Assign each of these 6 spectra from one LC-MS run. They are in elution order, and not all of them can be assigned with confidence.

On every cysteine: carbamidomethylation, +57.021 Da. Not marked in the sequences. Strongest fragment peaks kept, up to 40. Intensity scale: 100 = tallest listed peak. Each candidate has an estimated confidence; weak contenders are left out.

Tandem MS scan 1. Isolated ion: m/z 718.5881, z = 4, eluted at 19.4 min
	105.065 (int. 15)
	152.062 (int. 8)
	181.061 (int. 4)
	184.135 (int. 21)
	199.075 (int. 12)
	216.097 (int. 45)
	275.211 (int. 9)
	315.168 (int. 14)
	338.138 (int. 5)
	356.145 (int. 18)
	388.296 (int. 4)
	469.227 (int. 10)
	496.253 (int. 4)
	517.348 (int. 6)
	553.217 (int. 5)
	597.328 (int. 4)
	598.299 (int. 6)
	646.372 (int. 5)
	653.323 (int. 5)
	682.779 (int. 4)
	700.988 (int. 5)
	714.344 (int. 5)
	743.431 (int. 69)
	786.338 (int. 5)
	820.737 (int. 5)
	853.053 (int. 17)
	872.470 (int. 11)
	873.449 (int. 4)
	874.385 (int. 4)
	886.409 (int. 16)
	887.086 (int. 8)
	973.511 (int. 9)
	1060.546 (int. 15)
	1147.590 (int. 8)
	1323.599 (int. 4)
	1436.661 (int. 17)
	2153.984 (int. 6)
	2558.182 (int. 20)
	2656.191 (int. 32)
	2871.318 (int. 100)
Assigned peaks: y2 +KK = 275.211 | y3 +L = 388.296 | y5 +EE = 646.372 | y6 +P = 743.431 | y7 +E = 872.470 | y8 +T = 973.511 | y9 +S = 1060.546 | y10 +S = 1147.590 | y12++ +SA = 653.323 | y23+++ = 853.053 | y24 +V = 2656.191 | b2 +SQ = 216.097 | b3 +V = 315.168 | b2-NH3 = 199.075 | b8-H2O = 786.338 | p = 2871.318 | EPE internal = 356.145 | PEEL internal = 469.227
Leading candidate: SQVDGSTEQS[+79.9663]PKLESASSTEPEELKK [likely]; alternatively SQVDGS[+79.9663]TEQSPKLESASSTEPEELKK [unlikely]; alternatively SQVDGST[+79.9663]EQSPKLESASSTEPEELKK [unlikely]
Same sequence; the site is what is uncertain.

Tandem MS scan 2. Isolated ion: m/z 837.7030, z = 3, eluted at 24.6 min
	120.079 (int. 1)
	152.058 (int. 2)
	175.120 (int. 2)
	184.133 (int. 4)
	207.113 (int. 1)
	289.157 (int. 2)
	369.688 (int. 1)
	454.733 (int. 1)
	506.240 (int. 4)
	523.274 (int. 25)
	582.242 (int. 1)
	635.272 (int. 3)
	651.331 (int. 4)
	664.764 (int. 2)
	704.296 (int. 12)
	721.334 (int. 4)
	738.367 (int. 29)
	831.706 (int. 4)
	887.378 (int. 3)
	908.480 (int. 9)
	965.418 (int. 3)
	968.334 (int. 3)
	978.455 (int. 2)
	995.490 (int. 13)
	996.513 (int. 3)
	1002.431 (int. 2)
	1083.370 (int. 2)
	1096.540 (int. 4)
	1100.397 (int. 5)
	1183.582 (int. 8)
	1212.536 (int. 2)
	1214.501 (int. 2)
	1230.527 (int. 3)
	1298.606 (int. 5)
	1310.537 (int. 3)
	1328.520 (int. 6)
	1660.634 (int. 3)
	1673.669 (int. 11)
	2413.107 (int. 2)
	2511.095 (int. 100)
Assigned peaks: y1 +R = 175.120 | y2 +N = 289.157 | y4 +PH = 523.274 | y5 +Q = 651.331 | y6 +S = 738.367 | y6++ = 369.688 | y8 +GI = 908.480 | y8++ = 454.733 | y9 +S = 995.490 | y10 +T = 1096.540 | y11 +S = 1183.582 | y12 +D = 1298.606 | y21++ = 1212.536 | b4 = 506.240 | b5 +E = 635.272 | b9 = 1100.397 | b11 +LD = 1328.520 | b11++ = 664.764 | b15 = 1660.634 | b16++ +I = 887.378 | y6-NH3 = 721.334 | b6-H3PO4 = 704.296 | b8-H2O = 968.334 | b9-H3PO4 = 1002.431 | b9-NH3 = 1083.370 | b11-H3PO4 = 1230.527 | a2 = 207.113 | p-H2O+++ = 831.706 | p = 2511.095 | F immonium = 120.079
Leading candidate: SFDRES[+79.9663]PSNLDSTSGISQPHNR [probable]
Formula: C99H156N33O42P; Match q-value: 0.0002

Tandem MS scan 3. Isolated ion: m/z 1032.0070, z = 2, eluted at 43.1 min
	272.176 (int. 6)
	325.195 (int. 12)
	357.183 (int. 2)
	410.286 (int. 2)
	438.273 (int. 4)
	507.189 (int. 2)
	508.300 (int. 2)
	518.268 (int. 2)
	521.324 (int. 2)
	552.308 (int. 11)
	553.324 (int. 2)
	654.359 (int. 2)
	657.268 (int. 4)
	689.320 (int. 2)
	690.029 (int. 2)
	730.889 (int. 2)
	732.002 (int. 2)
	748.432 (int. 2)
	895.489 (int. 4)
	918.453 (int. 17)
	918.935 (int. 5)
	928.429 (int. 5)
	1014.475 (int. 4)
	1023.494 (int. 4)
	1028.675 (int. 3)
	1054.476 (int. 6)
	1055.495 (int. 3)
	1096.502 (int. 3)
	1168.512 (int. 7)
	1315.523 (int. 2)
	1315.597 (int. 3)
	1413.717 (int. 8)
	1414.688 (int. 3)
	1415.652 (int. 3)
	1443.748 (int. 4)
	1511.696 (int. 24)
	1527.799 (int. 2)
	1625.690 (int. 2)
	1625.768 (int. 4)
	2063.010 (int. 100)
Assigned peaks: y2 +PR = 272.176 | y5 +AFS[+79.9663] = 657.268 | y9 = 1054.476 | y10 +N = 1168.512 | y11 +F = 1315.597 | y13 +PV = 1511.696 | y14 +N = 1625.768 | y16++ +PL = 918.453 | b4 = 438.273 | b5 +N = 552.308 | b7 +PV = 748.432 | b8 +F = 895.489 | y13-H3PO4 = 1413.717 | y14-H3PO4 = 1527.799 | p-NH3++ = 1023.494 | p = 2063.010 | PVFNPV internal = 654.359
Leading candidate: INPLNPVFNPVNSAFS[+79.9663]PR [probable]
Formula: C91H140N25O28P; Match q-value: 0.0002

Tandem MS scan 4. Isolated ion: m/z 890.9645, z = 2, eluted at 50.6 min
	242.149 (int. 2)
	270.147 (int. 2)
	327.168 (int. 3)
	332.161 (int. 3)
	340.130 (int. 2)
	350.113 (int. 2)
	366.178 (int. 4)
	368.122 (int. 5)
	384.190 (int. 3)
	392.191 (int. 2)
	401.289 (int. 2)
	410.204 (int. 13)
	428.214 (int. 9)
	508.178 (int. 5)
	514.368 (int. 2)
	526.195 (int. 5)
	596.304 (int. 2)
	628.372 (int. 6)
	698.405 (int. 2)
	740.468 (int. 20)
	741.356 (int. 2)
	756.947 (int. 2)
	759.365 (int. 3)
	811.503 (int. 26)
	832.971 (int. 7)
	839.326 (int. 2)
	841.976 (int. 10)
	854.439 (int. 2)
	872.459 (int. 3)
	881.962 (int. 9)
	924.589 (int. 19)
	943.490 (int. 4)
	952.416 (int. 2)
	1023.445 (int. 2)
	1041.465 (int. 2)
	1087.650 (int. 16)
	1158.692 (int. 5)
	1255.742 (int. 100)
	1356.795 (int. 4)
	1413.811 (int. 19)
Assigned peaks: y3 +LLR = 401.289 | y4 +I = 514.368 | y6 +PE = 740.468 | y7 +A = 811.503 | y8 +I = 924.589 | y9 +Y = 1087.650 | y10 +A = 1158.692 | y11 +P = 1255.742 | y11++ = 628.372 | y12 +T = 1356.795 | y13 +G = 1413.811 | y14++ +V = 756.947 | b3 +S[+79.9663]TV = 368.122 | b5 +GT = 526.195 | b10 = 1041.465 | y13-H2O++ = 698.405 | b3-H3PO4 = 270.147 | b3-H2O = 350.113 | b4-H3PO4 = 327.168 | b5-H3PO4 = 428.214 | b5-H2O = 508.178 | b7-H3PO4 = 596.304 | b8-H3PO4 = 759.365 | b8-H2O = 839.326 | b9-H3PO4 = 872.459 | b9-H2O = 952.416 | b10-H3PO4 = 943.490 | b10-H2O = 1023.445 | a3 = 340.130 | p-H3PO4++ = 841.976 | p-H2O++ = 881.962 | PAY internal = 332.161
Leading candidate: S[+79.9663]TVGTPAYIAPEILLR [likely]; alternatively ST[+79.9663]VGTPAYIAPEILLR [unlikely]
Same sequence; the site is what is uncertain.

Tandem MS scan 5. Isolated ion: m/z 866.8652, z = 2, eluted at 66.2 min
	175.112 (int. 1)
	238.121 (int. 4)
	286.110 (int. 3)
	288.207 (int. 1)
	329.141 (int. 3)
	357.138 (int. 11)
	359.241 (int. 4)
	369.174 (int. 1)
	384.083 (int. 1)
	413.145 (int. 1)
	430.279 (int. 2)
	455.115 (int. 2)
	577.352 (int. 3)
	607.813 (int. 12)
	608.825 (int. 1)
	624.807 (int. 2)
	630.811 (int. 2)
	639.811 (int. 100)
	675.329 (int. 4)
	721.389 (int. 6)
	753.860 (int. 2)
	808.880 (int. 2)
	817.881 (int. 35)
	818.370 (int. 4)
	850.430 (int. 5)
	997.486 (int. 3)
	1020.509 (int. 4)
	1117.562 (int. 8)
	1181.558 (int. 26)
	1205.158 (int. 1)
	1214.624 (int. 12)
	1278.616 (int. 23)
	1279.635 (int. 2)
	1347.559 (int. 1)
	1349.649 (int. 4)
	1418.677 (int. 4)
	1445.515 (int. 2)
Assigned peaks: y2 +LR = 288.207 | y3 +A = 359.241 | y4 +A = 430.279 | y5 +F = 577.352 | y7 +GS = 721.389 | y8 +E = 850.430 | y9 +M[+15.9949] = 997.486 | y11 +PS = 1181.558 | y12 +P = 1278.616 | y12++ = 639.811 | y13 +A = 1349.649 | y13++ = 675.329 | b3 +S[+79.9663]ES = 384.083 | b4 +A = 455.115 | b14 = 1445.515 | y10-CH4SO = 1020.509 | y11-CH4SO = 1117.562 | y12-CH4SO = 1214.624 | y12-CH4SO++ = 607.813 | y12-H2O++ = 630.811 | y14-H2O = 1418.677 | b4-H3PO4 = 357.138 | b14-H3PO4 = 1347.559 | p-H3PO4++ = 817.881
Leading candidate: S[+79.9663]ESAPPSM[+15.9949]EGSFAALR [possible]; alternatively SES[+79.9663]APPSM[+15.9949]EGSFAALR [possible]
Same sequence; the site is what is uncertain.

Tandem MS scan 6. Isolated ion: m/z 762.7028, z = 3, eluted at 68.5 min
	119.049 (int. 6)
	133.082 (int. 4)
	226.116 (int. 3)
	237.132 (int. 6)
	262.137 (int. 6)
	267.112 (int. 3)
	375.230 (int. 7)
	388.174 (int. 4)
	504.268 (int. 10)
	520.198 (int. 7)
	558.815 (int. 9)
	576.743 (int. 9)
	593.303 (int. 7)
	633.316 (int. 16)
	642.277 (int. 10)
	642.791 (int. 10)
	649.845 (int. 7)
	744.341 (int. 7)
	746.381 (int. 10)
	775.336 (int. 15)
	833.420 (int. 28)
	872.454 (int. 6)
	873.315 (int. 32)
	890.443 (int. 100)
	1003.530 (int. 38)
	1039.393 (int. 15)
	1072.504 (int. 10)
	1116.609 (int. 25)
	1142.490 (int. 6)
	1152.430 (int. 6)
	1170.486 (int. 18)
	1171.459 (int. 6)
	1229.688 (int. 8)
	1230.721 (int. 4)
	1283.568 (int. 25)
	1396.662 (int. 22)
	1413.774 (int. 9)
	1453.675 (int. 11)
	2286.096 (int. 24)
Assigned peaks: y2 +DK = 262.137 | y3 +L = 375.230 | y4 +E = 504.268 | y5 +E = 633.316 | y6 +L = 746.381 | y7 +S = 833.420 | y8 +G = 890.443 | y9 +L = 1003.530 | y10 +L = 1116.609 | y10++ = 558.815 | y11 +L = 1229.688 | y13 +PS = 1413.774 | b2 +VH = 237.132 | b7 = 873.315 | b10 +PSL = 1170.486 | b11 +L = 1283.568 | b11++ = 642.277 | b12 +L = 1396.662 | b13 +G = 1453.675 | b7-H3PO4 = 775.336 | b7-H3PO4++ = 388.174 | b9-H2O = 1039.393 | b9-H2O++ = 520.198 | b10-H3PO4 = 1072.504 | b10-H2O++ = 576.743 | b11-H3PO4++ = 593.303 | b12-H3PO4++ = 649.845 | a10 = 1142.490 | p = 2286.096
Leading candidate: VHEES[+79.9663]PNPSLLLGSLEELDK [confident]
Formula: C96H157N24O38P; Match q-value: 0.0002

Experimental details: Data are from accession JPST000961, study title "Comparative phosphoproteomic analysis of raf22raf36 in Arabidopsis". The sample was sourced from Arabidopsis thaliana. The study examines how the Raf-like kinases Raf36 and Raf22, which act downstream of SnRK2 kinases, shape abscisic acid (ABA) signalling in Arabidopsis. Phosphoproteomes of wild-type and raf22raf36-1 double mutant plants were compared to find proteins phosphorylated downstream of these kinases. Phosphopeptide-enriched protein digests from Arabidopsis plants analysed by LC-MS/MS on a TripleTOF 5600. Protease for the digest: trypsin. The spectra were recorded on TripleTOF 5600.